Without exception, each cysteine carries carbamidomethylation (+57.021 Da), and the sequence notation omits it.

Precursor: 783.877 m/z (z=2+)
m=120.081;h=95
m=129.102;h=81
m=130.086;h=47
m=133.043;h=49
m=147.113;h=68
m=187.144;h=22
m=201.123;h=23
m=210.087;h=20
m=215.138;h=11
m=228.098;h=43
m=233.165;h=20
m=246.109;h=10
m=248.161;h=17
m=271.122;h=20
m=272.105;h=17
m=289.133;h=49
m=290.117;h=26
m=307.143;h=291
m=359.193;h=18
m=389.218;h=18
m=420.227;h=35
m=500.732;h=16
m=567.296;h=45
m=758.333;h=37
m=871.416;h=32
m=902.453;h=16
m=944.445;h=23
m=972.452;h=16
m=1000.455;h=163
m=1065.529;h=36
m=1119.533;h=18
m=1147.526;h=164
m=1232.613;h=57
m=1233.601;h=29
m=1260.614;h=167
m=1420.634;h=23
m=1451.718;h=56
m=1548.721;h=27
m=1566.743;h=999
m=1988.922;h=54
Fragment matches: 147.11 = y1 +K, 307.14 = y2 +C, 420.23 = y3 +I, 567.30 = y4 +F, 1451.72 = y11, 758.33 = b6, 871.42 = b7 +I, 1000.46 = b8 +E, 500.73 = b8^2+, 1147.53 = b9 +F, 1260.61 = b10 +I, 1420.63 = b11 +C, 129.10 = y1-H2O, 130.09 = y1-NH3, 289.13 = y2-H2O, 290.12 = y2-NH3, 201.12 = a2, 1119.53 = a9, 1232.61 = a10, 1566.74 = parent, 120.08 = F immonium, 133.04 = C(cam) immonium
Assignment: DIERDEIEFICK (firm)
Calculated monoisotopic mass: 1565.7396 Da
Bond coverage: 7 of 11
Taxon: Nematostella vectensis
Precursor neutral mass: 1565.739 Da

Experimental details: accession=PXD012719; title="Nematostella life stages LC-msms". Sample origin: Nematostella vectensis. The protease here was trypsin. Data were collected on Q Exactive. Charge deconvolution was applied to those fragments whose charge was readable.